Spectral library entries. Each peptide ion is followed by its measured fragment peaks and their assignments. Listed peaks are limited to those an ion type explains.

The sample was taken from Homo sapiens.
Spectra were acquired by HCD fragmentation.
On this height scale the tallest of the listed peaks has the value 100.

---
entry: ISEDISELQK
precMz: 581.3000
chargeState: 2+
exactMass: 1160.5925
peaks:
  - [129.102, 45, "y1-H2O+"]
  - [130.086, 17, "y1-NH3+"]
  - [147.113, 26, "y1+"]
  - [173.129, 40, "a2+"]
  - [183.113, 22, "b2-H2O+"]
  - [199.072, 14, "internal SE-H2O"]
  - [201.123, 49, "b2+"]
  - [217.082, 21, "internal SE"]
  - [229.118, 14, "internal DI"]
  - [258.145, 28, "y2-NH3+"]
  - [275.173, 12, "y2+"]
  - [312.156, 13, "b3-H2O+"]
  - [332.108, 19, "internal SED"]
  - [388.255, 20, "y3+"]
  - [445.193, 23, "b4+"]
  - [604.332, 57, "y5+"]
  - [717.416, 32, "y6+"]
  - [832.439, 54, "y7+"]
  - [961.482, 63, "y8+"]
  - [1048.516, 100, "y9+"]
Probability: 90%

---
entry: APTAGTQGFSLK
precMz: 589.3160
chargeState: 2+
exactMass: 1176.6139
peaks:
  - [120.081, 15, "Imm-F"]
  - [129.102, 52, "y1-H2O+"]
  - [130.087, 22, "y1-NH3+"]
  - [141.102, 51, "a2+"]
  - [147.113, 31, "y1+"]
  - [151.084, 14, "b2-H2O+"]
  - [169.097, 43, "b2+"]
  - [171.113, 20, "internal PT-CO"]
  - [199.108, 21, "internal PT"]
  - [252.134, 25, "b3-H2O+"]
  - [260.197, 14, "y2+"]
  - [270.145, 33, "b3+"]
  - [341.182, 16, "b4+"]
  - [347.228, 18, "y3+"]
  - [496.266, 31, "y10-H2O++"]
  - [551.321, 26, "y5+"]
  - [553.797, 81, "y11++"]
  - [580.800, 13, "precursor-NH3++"]
  - [662.349, 13, "y6-NH3+"]
  - [679.372, 15, "y6+"]
  - [780.432, 27, "y7+"]
  - [819.437, 15, "y8-H2O+"]
  - [837.446, 94, "y8+"]
  - [908.484, 100, "y9+"]
  - [991.515, 14, "y10-H2O+"]
  - [1009.532, 94, "y10+"]
Probability: 99%

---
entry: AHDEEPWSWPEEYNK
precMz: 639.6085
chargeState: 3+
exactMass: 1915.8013
peaks:
  - [129.102, 9, "y1-H2O+"]
  - [136.076, 10, "Imm-Y"]
  - [147.112, 7, "y1+"]
  - [159.092, 98, "Imm-W"]
  - [209.104, 12, "b2+"]
  - [227.102, 8, "internal EP"]
  - [246.124, 7, "internal WS-CO"]
  - [256.143, 9, "internal PW-CO"]
  - [274.119, 8, "internal WS"]
  - [284.139, 16, "internal PW"]
  - [356.145, 10, "internal EEP"]
  - [390.182, 39, "y6++"]
  - [424.218, 9, "y3+"]
  - [519.206, 8, "internal PEEY"]
  - [553.262, 13, "y4+"]
  - [582.215, 41, "b5+"]
  - [679.266, 12, "b6+"]
  - [682.299, 8, "y5+"]
  - [779.355, 100, "y6+"]
  - [865.339, 10, "b7+"]
  - [934.367, 25, "b8-H2O+"]
  - [952.369, 17, "b8+"]
  - [965.424, 13, "y7+"]
  - [1052.467, 13, "y8+"]
Probability: 99%

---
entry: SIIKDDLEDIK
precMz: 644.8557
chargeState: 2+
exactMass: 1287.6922
peaks:
  - [129.102, 81, "y1-H2O+"]
  - [130.086, 24, "y1-NH3+"]
  - [147.113, 49, "y1+"]
  - [173.128, 93, "a2+"]
  - [201.123, 66, "b2+"]
  - [242.186, 32, "y2-H2O+"]
  - [260.197, 100, "y2+"]
  - [314.207, 10, "b3+"]
  - [375.223, 11, "y3+"]
  - [488.254, 33, "y8++"]
  - [544.796, 57, "y9++"]
  - [557.332, 12, "b5+"]
  - [617.350, 24, "y5+"]
  - [732.372, 16, "y6+"]
  - [829.390, 42, "y7-H2O+"]
  - [847.404, 84, "y7+"]
  - [975.500, 73, "y8+"]
  - [1029.509, 72, "b9+"]
  - [1088.584, 51, "y9+"]
Probability: 99%